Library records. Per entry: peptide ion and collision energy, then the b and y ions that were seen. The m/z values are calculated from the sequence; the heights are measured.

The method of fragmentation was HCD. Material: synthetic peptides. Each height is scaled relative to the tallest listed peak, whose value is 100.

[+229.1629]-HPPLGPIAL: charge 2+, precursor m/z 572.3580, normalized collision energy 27
132.102	2	y1
203.139	6	y2
337.713	4	b4++
366.224	21	b5++
367.229	31	b1
413.276	6	y4
414.750	23	b6++
464.282	3	b2
470.297	5	y5
471.292	93	b7++
506.811	100	b8++
674.419	11	b4
680.434	1	y7
731.440	15	b5
777.487	13	y8
941.577	4	b7
1012.614	1	b8

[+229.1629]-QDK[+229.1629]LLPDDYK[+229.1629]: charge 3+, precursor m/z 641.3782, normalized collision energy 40
358.229	17	b1
376.276	55	y1
415.760	52	b3++
433.727	4	y5++
472.302	64	b4++
473.256	51	b2
528.845	44	b5++
539.339	64	y2
634.884	14	b7++
654.366	38	y3
692.398	25	b8++
725.440	14	y8++
769.393	18	y4
773.930	4	b9++
782.953	4	y9++
830.514	10	b3
866.446	100	y5
943.598	13	b4
979.530	18	y6
1056.682	10	b5
1092.614	5	y7
1383.788	3	b8

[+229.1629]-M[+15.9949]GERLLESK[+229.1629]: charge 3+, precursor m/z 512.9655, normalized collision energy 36
232.158	2	y2++
353.221	2	y4++
360.189	11	b4++
376.276	23	y1
377.206	4	b1
434.227	3	b2
463.308	92	y2
487.813	24	y6++
537.794	5	b7++
552.335	13	y7++
563.270	6	b3
580.845	100	y8++
592.350	71	y3
705.434	37	y4
818.518	20	y5

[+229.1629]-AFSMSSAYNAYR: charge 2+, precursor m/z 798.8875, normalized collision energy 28
175.119	69	y1
301.207	100	b1
338.182	13	y2
409.219	16	y3
448.276	46	b2
535.308	40	b3
666.348	32	b4
753.380	18	b5
757.363	15	y6
840.412	22	b6
911.449	62	b7
931.427	34	y8
1062.467	24	y9
1074.513	30	b8
1149.499	65	y10
1188.556	15	b9
1259.593	27	b10
1296.568	78	y11
1422.656	20	b11

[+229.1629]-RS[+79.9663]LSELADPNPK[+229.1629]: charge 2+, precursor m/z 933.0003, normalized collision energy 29
376.276	9	y1
386.271	8	b1
473.328	45	y2
587.371	3	y3
684.424	100	y4
799.451	4	y5
882.428	2	b5
983.572	3	y7
995.512	1	b6
1181.577	20	b8
1199.647	1	y9
1312.731	1	y10
1392.672	2	b10

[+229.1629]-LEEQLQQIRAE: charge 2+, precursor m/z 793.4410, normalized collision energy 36
148.060	12	y1
219.098	8	y2
343.254	62	b1
375.199	21	y3
472.297	42	b2
488.283	17	y4
601.339	46	b3
616.341	12	y5
684.396	50	b9++
719.914	25	b10++
729.398	100	b4
744.400	17	y6
842.482	46	b5
857.484	12	y7
970.541	33	b6
985.543	25	y8
1098.599	21	b7
1114.585	25	y9
1211.683	4	b8
1243.628	25	y10

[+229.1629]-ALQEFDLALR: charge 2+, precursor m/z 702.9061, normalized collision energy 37
175.119	61	y1
288.203	5	y2
301.207	46	b1
359.240	7	y3
414.291	27	b2
472.324	100	y4
542.350	24	b3
587.351	5	y5
671.393	34	b4
734.420	14	y6
818.461	8	b5
863.462	9	y7
933.488	94	b6
991.521	13	y8
1046.572	19	b7
1104.605	22	y9
1117.609	23	b8
1230.693	11	b9

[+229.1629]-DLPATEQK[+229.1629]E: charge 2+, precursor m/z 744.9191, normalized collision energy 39
345.197	100	b1
458.281	24	b2
505.318	9	y2
555.334	4	b3
626.371	5	b4
633.377	7	y3
671.393	1	b8++
727.419	3	b5
762.419	3	y4
856.461	3	b6
863.467	4	y5
934.504	2	y6
984.520	2	b7
1031.557	12	y7
1144.641	3	y8